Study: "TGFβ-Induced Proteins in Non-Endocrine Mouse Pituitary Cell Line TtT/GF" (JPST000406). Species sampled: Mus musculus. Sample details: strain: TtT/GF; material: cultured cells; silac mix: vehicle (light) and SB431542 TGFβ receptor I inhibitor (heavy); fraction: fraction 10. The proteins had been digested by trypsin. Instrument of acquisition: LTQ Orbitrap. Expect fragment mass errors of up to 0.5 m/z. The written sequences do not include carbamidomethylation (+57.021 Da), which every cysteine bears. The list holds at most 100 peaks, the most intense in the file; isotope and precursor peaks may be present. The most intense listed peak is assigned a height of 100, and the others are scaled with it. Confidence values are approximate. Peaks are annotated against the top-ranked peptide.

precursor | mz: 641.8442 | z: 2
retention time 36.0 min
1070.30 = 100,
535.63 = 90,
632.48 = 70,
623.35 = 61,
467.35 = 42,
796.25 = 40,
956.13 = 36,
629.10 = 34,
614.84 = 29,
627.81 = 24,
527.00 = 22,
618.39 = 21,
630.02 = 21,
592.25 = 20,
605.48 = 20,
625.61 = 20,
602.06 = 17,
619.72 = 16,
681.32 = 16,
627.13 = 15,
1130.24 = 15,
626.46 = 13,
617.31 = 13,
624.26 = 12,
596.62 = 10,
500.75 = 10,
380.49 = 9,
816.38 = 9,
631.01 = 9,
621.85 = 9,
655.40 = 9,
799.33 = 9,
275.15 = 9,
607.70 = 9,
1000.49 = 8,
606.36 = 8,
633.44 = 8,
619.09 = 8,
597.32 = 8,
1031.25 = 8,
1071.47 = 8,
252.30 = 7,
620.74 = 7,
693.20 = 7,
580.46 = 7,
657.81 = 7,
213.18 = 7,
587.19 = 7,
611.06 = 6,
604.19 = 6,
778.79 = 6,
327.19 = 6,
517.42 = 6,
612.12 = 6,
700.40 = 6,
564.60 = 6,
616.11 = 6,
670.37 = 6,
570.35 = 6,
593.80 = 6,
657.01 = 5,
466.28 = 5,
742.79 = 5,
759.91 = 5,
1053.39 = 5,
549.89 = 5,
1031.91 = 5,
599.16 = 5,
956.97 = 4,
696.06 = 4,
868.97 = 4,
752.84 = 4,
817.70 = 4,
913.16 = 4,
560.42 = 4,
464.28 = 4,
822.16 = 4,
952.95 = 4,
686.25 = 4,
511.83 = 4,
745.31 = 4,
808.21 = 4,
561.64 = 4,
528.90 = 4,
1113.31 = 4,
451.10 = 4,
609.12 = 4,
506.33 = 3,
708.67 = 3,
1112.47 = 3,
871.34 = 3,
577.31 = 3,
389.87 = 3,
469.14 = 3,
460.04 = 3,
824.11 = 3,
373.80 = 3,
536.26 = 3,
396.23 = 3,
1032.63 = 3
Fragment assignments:
- 467.35: y4
- 469.14: b4-H2O
- 535.63: y9++
- 592.25: y10++
- 602.06: b5
- 632.48: precursor-H2O++
- 681.32: y6
- 796.25: y7
- 799.33: b7-NH3
- 816.38: b7
- 956.13: y8
- 956.97: y8 M+1
- 1031.25: b9
- 1053.39: y9-NH3
- 1070.30: y9
- 1071.47: y9 M+1
- 1113.31: b10-NH3
- 1130.24: b10
Peptide call: VLNCDTISQVK(+6)
Match confidence: very strong, 99%
Theoretical neutral mass: 1281.6694 Da
Error: +3.5 ppm
Cleavages seen: 8 of 10
Protein's organism: Mus musculus
Precursor neutral mass: 1281.674 Da